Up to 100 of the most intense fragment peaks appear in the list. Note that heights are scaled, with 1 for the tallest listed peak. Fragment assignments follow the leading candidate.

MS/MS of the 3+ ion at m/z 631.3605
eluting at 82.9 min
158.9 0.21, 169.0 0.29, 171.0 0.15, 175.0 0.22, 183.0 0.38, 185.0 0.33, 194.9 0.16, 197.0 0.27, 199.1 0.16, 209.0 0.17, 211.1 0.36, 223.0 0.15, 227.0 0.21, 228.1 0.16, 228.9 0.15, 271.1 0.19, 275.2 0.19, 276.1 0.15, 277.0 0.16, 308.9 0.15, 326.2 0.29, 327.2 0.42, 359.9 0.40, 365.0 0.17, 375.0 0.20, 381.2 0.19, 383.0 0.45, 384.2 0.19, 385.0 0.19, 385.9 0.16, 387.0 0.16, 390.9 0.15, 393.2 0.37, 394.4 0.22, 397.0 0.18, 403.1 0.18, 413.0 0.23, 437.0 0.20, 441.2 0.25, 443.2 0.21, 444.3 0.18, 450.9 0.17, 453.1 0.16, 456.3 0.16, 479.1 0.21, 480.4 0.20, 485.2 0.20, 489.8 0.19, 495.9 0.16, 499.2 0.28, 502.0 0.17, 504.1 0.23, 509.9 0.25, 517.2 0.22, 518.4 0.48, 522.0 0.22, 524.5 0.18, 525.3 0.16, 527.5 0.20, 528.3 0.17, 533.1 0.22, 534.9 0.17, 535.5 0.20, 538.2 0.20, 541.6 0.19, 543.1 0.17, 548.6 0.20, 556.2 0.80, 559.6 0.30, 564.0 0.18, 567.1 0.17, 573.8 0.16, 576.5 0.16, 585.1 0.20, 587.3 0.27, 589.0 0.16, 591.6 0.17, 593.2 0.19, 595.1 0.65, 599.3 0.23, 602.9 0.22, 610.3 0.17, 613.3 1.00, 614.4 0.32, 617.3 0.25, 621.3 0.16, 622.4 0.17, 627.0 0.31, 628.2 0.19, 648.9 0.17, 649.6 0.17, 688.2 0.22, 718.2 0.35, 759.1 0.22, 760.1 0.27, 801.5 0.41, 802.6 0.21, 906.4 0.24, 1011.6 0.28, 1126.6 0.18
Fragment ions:
- 175.0: y1
- 504.1: y4
- 617.3: y5
- 688.2: y6
- 801.5: y7
- 1011.6: y9
- 1126.6: y10
- 564.0: y10^2+
- 209.0: b2
- 393.2: b4
- 556.2: b5
- 327.2: b6^2+
- 441.2: b8^2+
- 489.8: b9^2+
- 602.9: b11^2+
- 802.6: y7 isotope
Peptide call: HAIAYPIDPILALEISR
Certainty: confident
Modifications: none; Molecular formula: C88H142N22O24; Intensity explained: 19%; Cleavages seen: 12 of 16; Stretches of unproven order: H1-A2, I3-A4, E14-S16

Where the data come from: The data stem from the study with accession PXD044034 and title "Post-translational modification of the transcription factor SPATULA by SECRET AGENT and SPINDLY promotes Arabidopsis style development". The sample originates from Arabidopsis thaliana. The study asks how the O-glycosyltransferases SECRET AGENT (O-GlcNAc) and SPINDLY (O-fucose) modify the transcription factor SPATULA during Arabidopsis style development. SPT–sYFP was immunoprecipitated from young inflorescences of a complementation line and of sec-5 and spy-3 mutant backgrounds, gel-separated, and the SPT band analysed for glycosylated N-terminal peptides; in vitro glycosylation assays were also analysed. Sample conditions: material: inflorescence. The enzyme used for digestion was trypsin. Measured on Orbitrap Fusion (HCD). Fragments were measured at unit resolution, so match them within 0.5 m/z.